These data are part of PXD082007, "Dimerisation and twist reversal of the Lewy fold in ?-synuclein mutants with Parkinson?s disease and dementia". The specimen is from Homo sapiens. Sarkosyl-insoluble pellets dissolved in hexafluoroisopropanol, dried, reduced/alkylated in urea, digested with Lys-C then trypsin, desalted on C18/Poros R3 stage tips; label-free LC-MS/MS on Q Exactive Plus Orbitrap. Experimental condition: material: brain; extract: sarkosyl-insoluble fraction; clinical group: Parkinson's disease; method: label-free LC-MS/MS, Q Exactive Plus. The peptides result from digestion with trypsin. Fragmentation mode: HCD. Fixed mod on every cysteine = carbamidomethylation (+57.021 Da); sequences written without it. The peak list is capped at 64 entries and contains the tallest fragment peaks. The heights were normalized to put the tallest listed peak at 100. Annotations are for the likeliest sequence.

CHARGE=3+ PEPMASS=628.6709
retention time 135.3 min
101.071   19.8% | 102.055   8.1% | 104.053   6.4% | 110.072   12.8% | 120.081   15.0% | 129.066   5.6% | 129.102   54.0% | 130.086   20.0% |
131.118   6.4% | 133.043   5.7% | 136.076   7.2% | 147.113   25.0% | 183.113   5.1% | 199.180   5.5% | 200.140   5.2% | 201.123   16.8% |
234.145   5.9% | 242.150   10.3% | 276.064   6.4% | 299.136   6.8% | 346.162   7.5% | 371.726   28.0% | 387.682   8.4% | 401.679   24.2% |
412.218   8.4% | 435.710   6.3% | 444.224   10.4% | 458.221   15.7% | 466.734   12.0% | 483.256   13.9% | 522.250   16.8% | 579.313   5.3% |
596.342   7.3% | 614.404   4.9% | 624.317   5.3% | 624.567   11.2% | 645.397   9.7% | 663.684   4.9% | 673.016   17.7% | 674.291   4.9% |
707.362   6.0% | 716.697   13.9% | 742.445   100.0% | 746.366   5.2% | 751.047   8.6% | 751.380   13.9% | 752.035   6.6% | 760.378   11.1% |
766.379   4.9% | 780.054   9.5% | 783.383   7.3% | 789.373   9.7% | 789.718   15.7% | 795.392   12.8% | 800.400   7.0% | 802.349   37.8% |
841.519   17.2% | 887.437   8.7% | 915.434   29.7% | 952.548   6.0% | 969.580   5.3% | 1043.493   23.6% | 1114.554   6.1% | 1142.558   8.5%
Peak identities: 101.071 -> Q immonium; 102.055 -> E immonium; 129.102 -> y1-H2O; 130.086 -> y1-NH3; 133.043 -> a1; 147.113 -> y1; 242.150 -> int. QI; 276.064 -> b2; 299.136 -> int. PSN; 371.726 -> y7 2+; 401.679 -> b6 2+; 412.218 -> int. QVPS; 458.221 -> b7 2+; 483.256 -> int. PSNLA; 522.250 -> b8 2+; 596.342 -> int. PSNLAL; 645.397 -> y6; 674.291 -> b5; 742.445 -> y7; 802.349 -> b6; 841.519 -> y8; 887.437 -> a7; 915.434 -> b7; 952.548 -> y9-NH3; 969.580 -> y9; 1043.493 -> b8; 1142.558 -> b9
Peptide call: CDLREQIQVPSNLALK, 99%
Modifications: only the fixed ones
Formula: C80H138N24O26S
Backbone bonds with an ion: 8 of 15
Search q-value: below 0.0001
Protein match: Ras-related protein Rab-33A (RAB33A, Q14088)
Organism: Homo sapiens
Observed mass: 1882.991 Da
Stretches of unproven order: C1-D2, L3-E5, S11-L15